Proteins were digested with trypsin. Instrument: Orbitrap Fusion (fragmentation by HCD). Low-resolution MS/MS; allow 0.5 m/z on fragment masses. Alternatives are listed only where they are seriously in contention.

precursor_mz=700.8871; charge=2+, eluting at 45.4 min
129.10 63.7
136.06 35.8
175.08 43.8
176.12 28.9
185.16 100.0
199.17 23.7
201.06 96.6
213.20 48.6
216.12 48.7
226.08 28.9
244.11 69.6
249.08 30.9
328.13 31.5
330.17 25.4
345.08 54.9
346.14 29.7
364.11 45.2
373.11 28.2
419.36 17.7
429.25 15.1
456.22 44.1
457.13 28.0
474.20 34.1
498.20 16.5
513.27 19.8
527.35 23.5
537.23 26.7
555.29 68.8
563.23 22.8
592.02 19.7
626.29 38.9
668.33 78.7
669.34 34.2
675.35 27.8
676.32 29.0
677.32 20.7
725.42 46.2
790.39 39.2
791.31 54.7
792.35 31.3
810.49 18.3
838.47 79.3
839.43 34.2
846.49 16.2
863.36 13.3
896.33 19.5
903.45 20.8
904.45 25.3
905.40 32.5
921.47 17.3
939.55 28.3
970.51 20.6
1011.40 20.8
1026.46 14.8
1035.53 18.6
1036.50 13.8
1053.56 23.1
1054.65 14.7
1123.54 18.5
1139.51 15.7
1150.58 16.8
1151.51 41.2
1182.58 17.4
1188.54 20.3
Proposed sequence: LVDKVIGITNEEA
Match confidence: near certain, 99%
Modified residues: none; Formula: C61H105N15O22; Theoretical neutral mass: 1399.7559 Da; Error: +2.7 ppm; Backbone bonds with an ion: 10 of 12; Observed mass: 1399.760 Da; Order taken from the database: L1-V2, E12-A13
Interpreted peaks:
a2: 185.16
b2: 213.20
b3: 328.13
b4: 456.22
a5: 527.35
b5-H2O or y10++: 537.23
b5: 555.29
y5: 563.23
b11++: 592.02
b6: 668.33
b6 iso1: 669.34
y6: 676.32
b7: 725.42
a8: 810.49
b8: 838.47
b8 iso1: 839.43
y8: 846.49
b9-H2O: 921.47
b9: 939.55
b10-H2O: 1035.53
b10-H2O iso1: 1036.50
b10: 1053.56
b10 iso1: 1054.65
b11: 1182.58
y11: 1188.54